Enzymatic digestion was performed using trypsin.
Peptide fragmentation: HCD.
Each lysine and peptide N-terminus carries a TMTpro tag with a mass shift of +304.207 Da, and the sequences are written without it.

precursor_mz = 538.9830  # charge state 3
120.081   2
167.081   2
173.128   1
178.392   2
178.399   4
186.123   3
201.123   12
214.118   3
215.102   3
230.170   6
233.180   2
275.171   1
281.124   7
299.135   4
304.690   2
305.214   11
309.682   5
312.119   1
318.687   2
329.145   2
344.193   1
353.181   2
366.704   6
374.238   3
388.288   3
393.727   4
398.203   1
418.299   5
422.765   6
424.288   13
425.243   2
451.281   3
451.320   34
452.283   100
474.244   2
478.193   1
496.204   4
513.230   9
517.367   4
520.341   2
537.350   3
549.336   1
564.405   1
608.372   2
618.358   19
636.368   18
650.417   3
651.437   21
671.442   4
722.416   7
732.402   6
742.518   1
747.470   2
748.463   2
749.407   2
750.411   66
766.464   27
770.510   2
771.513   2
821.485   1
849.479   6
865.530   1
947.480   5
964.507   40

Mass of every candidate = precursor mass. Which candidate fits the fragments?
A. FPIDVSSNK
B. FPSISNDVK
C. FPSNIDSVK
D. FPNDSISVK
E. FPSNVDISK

E, namely FPSNVDISK. The number of matched b and y ions is 3 for A, 4 for B, 6 for C, 3 for D and 10 for E.

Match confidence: 0.99
Fragment annotation: immonium F at 120.081 | int IS-CO at 173.128 | int NV-CO at 186.123 | int IS at 201.123 | int NV at 214.118 | int VD at 215.102 | int PSN-H2O at 281.124 | int PSN at 299.135 | whole tag at 305.214 | int NVD at 329.145 | int PSNV at 398.203 | a1 at 424.288 | y1 at 451.320 | b1 at 452.283 | int PSNVD at 513.230 | y2-H2O at 520.341 | b2 at 549.336 | a3 at 608.372 | b3-H2O at 618.358 | b3 at 636.368 | y3 at 651.437 | a4 at 722.416 | b4-H2O at 732.402 | b4 at 750.411 | y4 at 766.464 | a5 at 821.485 | b5 at 849.479 | y5 at 865.530 | b6-NH3 at 947.480 | b6 at 964.507